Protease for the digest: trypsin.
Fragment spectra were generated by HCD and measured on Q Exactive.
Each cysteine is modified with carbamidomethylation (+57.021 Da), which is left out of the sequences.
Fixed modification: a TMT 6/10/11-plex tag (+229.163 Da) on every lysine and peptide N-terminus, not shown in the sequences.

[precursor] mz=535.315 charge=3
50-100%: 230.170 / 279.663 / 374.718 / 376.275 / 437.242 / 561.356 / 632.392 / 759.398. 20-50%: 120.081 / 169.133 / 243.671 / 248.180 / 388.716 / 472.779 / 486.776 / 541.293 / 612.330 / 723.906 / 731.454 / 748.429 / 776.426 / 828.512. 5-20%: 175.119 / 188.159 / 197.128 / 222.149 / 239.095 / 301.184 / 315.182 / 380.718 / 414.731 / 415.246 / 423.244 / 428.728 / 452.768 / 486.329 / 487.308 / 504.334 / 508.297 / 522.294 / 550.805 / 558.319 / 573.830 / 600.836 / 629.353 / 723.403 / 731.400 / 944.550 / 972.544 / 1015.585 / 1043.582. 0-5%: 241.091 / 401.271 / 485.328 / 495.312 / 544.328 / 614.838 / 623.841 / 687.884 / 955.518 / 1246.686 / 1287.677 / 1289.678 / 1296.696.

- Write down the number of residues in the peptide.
  11 amino acid residues.

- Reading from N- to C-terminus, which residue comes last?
  The residue is lysine (K).

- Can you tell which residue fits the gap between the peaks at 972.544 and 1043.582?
  The two peaks differ by 71.038; this matches alanine (A), residue mass 71.037.

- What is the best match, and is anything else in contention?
  GRDAFPVAGQK 0.99

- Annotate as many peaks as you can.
  376.275: y1 +K, 504.334: y2 +Q, 561.356: y3 +G, 632.392: y4 +A, 731.454: y5 +V, 828.512: y6 +P, 222.149: b2 2+ +GR, 558.319: b3 +D, 279.663: b3 2+, 629.353: b4 +A, 315.182: b4 2+, 776.426: b5 +F, 388.716: b5 2+, 437.242: b6 2+ +P, 972.544: b7 +V, 486.776: b7 2+, 1043.582: b8 +A, 522.294: b8 2+, 550.805: b9 2+ +G, 614.838: b10 2+ +Q, 487.308: y2-NH3, 544.328: y3-NH3, 541.293: b3-NH3, 612.330: b4-NH3, 759.398: b5-NH3, 428.728: b6-NH3 2+, 955.518: b7-NH3, 748.429: a5, 944.550: a7, 1015.585: a8, 169.133: int(PV-CO), 197.128: int(PV), 120.081: Imm-F, 230.170: cleaved tag

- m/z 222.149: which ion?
  The peak at m/z 222.149 is assigned to b2 2+, which represents the first 2 residues (GR), charge 2+.

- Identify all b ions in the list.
  b2, b3, b4, b5, b6, b7, b8, b9 and b10.

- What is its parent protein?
  UV excision repair protein RAD23 homolog A (RAD23A, P54725), residues 37 to 47.